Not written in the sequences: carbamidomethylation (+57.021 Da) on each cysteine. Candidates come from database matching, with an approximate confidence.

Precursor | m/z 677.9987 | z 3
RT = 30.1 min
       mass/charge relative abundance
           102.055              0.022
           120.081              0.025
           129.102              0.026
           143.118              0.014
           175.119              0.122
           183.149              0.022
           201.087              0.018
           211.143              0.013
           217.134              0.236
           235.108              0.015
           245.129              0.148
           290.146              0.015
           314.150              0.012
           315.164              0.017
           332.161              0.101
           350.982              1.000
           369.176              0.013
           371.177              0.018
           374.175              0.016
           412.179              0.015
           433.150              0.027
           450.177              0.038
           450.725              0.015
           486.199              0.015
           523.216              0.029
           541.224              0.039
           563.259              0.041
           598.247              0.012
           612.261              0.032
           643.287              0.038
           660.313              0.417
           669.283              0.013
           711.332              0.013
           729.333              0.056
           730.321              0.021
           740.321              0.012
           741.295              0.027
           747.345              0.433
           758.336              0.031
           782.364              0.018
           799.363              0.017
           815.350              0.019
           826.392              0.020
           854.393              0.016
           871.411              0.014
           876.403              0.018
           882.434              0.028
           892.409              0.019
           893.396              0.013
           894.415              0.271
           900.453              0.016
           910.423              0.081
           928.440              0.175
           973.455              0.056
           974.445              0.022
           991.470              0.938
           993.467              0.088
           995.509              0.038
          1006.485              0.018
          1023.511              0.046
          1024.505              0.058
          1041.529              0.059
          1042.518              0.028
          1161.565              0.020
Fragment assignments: 175.119 y1+; 290.146 y2+; 450.177 y3+; 563.259 y4+; 660.313 y5+; 747.345 y6+; 374.175 y6++; 894.415 y7+; 991.470 y8+; 1161.565 y10+; 758.336 b7+; 871.411 b8+; 928.440 b9+; 1041.529 b10+; 433.150 y3-NH3+; 643.287 y5-NH3+; 729.333 y6-H2O+; 730.321 y6-NH3+; 876.403 y7-H2O+; 973.455 y8-H2O+; 974.445 y8-NH3+; 412.179 b4-NH3+; 541.224 b5-NH3+; 612.261 b6-NH3+; 740.321 b7-H2O+; 741.295 b7-NH3+; 854.393 b8-NH3+; 910.423 b9-H2O+; 1023.511 b10-H2O+; 1024.505 b10-NH3+; 183.149 int LP-CO; 201.087 int EA; 211.143 int LP; 217.134 int PF-CO; 235.108 int FS; 245.129 int PF; 314.150 int PFS-H2O; 332.161 int PFS; 371.177 int PLC; 486.199 int PLCD; 102.055 imm(E); 120.081 imm(F)
Shortlist:
  QGDKEAELGLPFSPLCDR (confidence 99%)
Modified residues: only the fixed ones
Molecular formula: C87H138N24O30S
Error: +0.6 ppm
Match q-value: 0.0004
Residues whose order the peaks leave open: Q1-E7

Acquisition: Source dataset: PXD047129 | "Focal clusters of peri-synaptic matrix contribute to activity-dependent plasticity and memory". Biological source: Mus musculus. The digest was prepared with trypsin. The spectra were recorded on Q Exactive HF.